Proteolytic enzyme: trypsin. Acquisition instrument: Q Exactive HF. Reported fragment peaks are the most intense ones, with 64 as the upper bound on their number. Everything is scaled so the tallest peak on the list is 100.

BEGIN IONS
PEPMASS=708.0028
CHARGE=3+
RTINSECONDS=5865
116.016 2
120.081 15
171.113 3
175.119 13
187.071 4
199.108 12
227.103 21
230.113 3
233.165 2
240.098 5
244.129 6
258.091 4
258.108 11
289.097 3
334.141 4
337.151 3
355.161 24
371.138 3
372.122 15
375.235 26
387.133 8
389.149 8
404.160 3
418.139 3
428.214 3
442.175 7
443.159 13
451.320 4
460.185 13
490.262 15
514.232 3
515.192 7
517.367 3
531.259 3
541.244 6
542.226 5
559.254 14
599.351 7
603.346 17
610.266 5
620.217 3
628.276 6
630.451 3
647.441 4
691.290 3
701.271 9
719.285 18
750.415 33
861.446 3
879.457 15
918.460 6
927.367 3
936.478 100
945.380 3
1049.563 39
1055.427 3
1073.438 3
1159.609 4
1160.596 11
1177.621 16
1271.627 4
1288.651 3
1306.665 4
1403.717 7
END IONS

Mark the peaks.
175.119 y1 +R
375.235 y3 +SL
490.262 y4 +D
603.346 y5 +L
750.415 y6 +F
879.457 y7 +E
936.478 y8 +G
1049.563 y9 +L
1177.621 y10 +Q
1306.665 y11 +E
1403.717 y12 +P
258.108 b2 +QE
389.149 b3 +M
460.185 b4 +A
559.254 b5 +V
719.285 b6 +C[+57.0215]
945.380 b8 +PE
1073.438 b9 +Q
861.446 y7-H2O
918.460 y8-H2O
1159.609 y10-H2O
1160.596 y10-NH3
1288.651 y11-H2O
240.098 b2-H2O
371.138 b3-H2O
372.122 b3-NH3
442.175 b4-H2O
443.159 b4-NH3
541.244 b5-H2O
542.226 b5-NH3
701.271 b6-H2O
927.367 b8-H2O
1055.427 b9-H2O
230.113 a2
531.259 a5
691.290 a6
171.113 internal AV
187.071 internal GE
199.108 internal PE-CO
227.103 internal PE
258.091 internal C[+57.0215]P
334.141 internal GEF
337.151 internal PEQ-H2O
355.161 internal PEQ
387.133 internal C[+57.0215]PE
428.214 internal EQLG
515.192 internal C[+57.0215]PEQ
120.081 F immonium

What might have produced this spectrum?
QEMAVC[+57.0215]PEQLGEFLDSLR - very high

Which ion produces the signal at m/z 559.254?
The annotation at m/z 559.254 is b5, which stands for the first 5 residues (QEMAV), charge 1+.